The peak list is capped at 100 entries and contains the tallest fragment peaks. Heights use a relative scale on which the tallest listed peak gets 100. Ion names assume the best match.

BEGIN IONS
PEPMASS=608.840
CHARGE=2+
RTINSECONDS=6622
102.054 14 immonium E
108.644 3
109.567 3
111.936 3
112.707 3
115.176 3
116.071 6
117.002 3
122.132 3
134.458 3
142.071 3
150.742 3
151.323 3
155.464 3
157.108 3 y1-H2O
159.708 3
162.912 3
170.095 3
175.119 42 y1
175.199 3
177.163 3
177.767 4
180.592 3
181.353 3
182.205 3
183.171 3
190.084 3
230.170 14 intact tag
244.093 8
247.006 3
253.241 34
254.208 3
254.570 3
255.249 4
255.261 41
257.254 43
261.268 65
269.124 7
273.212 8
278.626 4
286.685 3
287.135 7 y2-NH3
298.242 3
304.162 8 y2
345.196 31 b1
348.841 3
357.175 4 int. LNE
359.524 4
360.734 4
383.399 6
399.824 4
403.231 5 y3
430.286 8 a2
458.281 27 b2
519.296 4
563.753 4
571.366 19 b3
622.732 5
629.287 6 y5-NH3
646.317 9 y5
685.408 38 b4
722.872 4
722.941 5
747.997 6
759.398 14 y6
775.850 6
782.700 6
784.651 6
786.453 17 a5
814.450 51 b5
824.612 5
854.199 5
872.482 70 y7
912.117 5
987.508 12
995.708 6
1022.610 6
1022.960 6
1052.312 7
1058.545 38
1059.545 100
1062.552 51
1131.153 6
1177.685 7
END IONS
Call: (tmt)-DILNEVER - confident
Mods: a TMT 6/10/11-plex tag on the N-terminus
Intensity explained: 38%
Cleavages seen: 7 of 7
Species: Mytilus galloprovincialis
Neutral mass: 1215.665 Da

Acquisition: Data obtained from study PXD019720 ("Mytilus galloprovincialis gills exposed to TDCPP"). The analysed material came from Mytilus galloprovincialis. Recorded for this sample: run type: fraction series; material: gills; mixed conditions: control, solvent control (acetone) and TDCPP 10 µg/L at 7 and 28 days; extract: high pH reversed-phase peptide fraction; fraction: fraction 1. Digestion protease: trypsin. The mass spectrometer used for acquisition was LTQ Orbitrap Elite.